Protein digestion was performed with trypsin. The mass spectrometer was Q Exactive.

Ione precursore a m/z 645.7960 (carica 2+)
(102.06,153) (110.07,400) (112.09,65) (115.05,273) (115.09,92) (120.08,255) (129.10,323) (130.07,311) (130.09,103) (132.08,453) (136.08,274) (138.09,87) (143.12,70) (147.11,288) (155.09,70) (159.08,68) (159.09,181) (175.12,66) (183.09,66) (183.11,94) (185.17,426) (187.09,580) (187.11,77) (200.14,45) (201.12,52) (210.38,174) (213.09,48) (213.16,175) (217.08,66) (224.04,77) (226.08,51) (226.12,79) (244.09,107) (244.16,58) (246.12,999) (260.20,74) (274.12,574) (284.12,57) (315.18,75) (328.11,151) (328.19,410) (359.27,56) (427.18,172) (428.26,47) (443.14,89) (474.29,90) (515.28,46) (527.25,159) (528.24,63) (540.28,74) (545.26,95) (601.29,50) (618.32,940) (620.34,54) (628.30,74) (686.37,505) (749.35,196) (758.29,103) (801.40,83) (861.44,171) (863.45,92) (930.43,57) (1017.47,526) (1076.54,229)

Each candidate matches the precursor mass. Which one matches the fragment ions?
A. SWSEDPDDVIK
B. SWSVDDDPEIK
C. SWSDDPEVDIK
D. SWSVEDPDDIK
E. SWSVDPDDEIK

The answer is A. Matching b and y ions: 8 for A, 5 for B, 6 for C, 5 for D and 5 for E.

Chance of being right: 99%
Ions assigned: 246.12 (a2), 274.12 (b2), 1017.47 (y9), 686.37 (y6), 328.19 (int DVI), 129.10 (y1-H2O), 147.11 (y1), 159.09 (Imm-W), 427.18 (int PDDV), 102.06 (Imm-E), 328.11 (int DPD), 130.09 (y1-NH3), 474.29 (y4), 443.14 (int DPDD), 801.40 (y7), 260.20 (y2), 359.27 (y3)